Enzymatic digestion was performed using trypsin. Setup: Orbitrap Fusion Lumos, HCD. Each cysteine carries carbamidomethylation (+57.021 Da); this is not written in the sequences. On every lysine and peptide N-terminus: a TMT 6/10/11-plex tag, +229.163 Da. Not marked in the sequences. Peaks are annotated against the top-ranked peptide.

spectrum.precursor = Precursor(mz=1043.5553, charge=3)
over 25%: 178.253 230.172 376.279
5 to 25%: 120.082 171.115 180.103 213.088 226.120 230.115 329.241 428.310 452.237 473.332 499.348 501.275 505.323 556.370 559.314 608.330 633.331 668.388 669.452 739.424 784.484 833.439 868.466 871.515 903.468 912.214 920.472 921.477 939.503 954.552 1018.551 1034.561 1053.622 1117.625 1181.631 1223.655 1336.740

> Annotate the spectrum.
y1 (376.28), y2 (505.32), y3 (668.39), y4 (739.42), y5 (868.47), y6 (939.50), y9 (1223.66), y10 (1336.74), b1 (329.24), b2 (428.31), b3 (499.35), b4 (556.37), b5 (669.45), b6 (784.48), b7 (871.52), b8 (1018.55), b9 (1117.63), b8-CH4SO (954.55), b9-CH4SO (1053.62), VA internal (171.12), TQ internal (230.12), whole tag (230.17)

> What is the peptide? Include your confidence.
VVAGLDSM[+15.9949]VM[+15.9949]GETQILGQVAEAYEK - 0.99

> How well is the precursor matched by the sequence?
Computed m/z 1043.5468, giving +8.1 ppm error.

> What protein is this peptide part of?
Glutamyl-tRNA reductase (hemA, B8G2M3), residues 103 to 127.